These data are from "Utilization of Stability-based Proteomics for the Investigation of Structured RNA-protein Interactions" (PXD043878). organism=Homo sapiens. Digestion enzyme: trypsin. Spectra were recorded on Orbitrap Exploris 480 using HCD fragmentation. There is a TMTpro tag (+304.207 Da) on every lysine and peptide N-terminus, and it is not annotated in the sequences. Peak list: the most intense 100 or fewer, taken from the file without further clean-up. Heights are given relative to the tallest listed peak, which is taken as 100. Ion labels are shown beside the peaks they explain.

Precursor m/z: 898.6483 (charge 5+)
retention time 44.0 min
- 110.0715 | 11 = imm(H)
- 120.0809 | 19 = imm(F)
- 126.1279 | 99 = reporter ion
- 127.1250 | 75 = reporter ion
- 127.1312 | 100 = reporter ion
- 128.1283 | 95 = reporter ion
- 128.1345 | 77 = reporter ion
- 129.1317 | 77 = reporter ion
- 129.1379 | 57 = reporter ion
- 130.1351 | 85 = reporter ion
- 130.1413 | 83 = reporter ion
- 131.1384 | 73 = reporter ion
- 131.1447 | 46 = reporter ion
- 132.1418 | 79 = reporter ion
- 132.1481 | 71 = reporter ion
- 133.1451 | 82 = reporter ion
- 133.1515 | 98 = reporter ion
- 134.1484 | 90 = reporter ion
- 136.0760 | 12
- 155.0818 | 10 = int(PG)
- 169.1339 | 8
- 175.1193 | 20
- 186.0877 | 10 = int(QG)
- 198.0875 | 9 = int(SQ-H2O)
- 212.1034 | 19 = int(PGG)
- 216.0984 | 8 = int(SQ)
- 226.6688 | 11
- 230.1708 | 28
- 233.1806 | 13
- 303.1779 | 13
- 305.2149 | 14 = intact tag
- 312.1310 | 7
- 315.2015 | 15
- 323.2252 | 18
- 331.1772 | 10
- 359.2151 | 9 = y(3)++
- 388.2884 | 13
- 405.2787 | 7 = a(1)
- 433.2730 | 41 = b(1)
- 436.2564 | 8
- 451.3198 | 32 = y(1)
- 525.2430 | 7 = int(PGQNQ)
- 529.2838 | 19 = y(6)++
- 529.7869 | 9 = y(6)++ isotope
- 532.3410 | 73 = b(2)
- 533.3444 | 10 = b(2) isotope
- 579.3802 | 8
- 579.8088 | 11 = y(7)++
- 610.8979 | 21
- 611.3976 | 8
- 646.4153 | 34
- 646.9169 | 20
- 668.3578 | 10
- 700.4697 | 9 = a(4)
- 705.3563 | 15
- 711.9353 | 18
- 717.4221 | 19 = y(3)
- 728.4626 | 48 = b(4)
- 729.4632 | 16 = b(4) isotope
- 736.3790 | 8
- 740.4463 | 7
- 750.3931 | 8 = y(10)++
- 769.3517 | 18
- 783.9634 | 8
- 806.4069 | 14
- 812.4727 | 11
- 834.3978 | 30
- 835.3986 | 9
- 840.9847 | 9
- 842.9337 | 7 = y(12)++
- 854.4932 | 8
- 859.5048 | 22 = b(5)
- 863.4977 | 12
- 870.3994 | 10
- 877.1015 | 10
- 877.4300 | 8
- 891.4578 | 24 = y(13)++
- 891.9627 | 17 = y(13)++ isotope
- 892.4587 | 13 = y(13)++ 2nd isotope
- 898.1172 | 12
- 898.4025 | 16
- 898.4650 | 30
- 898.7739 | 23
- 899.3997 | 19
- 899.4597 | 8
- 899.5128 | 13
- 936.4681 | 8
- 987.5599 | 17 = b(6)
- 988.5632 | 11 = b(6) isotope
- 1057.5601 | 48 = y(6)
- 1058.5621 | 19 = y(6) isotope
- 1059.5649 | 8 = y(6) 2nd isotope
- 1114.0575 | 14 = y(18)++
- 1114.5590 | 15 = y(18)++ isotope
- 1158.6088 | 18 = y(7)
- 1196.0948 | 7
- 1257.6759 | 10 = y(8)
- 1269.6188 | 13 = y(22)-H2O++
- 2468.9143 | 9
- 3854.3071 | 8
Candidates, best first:
1) QVPVMQGTGM(+15.99)QGASIQGGSQPGGFSPGQNQVTPQDHEK, probability 90%
Chemical formula: C177[13C]14H304N52[15N]4O64S2
Intensity explained: 76%
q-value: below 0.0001
Protein's organism: Homo sapiens
Precursor neutral mass: 4488.205 Da
Order taken from the database: P3-V4, G7-Q20, P21-S25, G27-Q28, N29-Q30, P33-D35, H36-E37